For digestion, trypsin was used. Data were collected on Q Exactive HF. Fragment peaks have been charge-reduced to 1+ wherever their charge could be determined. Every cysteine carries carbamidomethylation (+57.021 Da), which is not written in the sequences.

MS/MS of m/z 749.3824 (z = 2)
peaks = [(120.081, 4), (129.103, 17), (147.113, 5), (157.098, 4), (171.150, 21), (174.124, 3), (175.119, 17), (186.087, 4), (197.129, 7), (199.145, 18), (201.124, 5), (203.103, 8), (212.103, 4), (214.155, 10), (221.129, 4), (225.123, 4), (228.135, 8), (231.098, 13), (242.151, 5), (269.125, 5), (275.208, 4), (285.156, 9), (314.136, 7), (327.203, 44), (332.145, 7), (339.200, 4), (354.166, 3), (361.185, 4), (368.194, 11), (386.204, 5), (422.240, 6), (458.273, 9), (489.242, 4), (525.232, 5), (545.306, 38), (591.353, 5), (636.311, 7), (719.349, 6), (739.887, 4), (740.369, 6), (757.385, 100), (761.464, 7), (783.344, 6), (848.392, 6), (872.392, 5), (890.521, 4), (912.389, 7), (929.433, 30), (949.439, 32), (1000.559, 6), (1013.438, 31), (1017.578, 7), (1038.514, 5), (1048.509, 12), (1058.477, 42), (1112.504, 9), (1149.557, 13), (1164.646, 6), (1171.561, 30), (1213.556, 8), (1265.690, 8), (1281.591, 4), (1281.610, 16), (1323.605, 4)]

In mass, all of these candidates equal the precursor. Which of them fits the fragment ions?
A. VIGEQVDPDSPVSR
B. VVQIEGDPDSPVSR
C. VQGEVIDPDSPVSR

B, namely VVQIEGDPDSPVSR. Matched ions (b and y): 4 for A, 9 for B and 6 for C.

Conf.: 99%
Assigned peaks:
a2 171.150
y1 175.119
int(PV) 197.129
b2 199.145
int(QI-28) 214.155
int(VQ) 228.135
int(QI) 242.151
b3 327.203
y4 458.273
y5 545.306
y7 757.385
y9 929.433
y10 1058.477
y11 1171.561
y12-18 1281.610